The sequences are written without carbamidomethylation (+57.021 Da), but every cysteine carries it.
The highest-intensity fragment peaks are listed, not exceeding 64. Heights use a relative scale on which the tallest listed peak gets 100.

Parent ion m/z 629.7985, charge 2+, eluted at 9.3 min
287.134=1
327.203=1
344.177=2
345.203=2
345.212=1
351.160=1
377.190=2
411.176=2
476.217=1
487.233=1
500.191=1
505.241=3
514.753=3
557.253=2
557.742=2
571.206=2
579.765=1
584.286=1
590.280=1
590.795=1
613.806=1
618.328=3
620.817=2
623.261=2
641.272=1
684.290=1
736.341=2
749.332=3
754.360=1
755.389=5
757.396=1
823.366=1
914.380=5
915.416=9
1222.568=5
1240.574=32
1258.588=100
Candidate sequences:
1. ETLCHICPTK, 99%
Modifications: only the fixed ones; Formula: C52H87N15O17S2; Theoretical neutral mass: 1257.5846 Da; Error: -1.7 ppm; Intensity explained: 68%; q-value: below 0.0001; Protein match: Actin-related protein 4 (ARP4, P80428); Species: Saccharomyces cerevisiae; Observed mass: 1257.582 Da
Annotation:
y3-H2O 327.203
b3 344.177
y3 345.212
y4-H2O 487.233
y4 505.241
y8 2+ 514.753
y5 618.328
b5-H2O 623.261
b5 641.272
b6-H2O 736.341
b6 754.360
y6 755.389
b7 914.380
y7 915.416
precursor 1258.588

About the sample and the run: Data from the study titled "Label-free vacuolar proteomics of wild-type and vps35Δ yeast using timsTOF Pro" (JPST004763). The sample was taken from Saccharomyces cerevisiae. Vacuoles were isolated from wild-type and vps35 deletion Saccharomyces cerevisiae grown to stationary phase and analysed by label-free proteomics. The aim was to identify retromer cargoes that accumulate in vacuoles when the retromer subunit Vps35 is missing. Sample details: strain: BY4741; material: isolated vacuoles; genotype: vps35 deletion; time: stationary phase. Protease for the digest: trypsin. MS instrument: timsTOF Pro.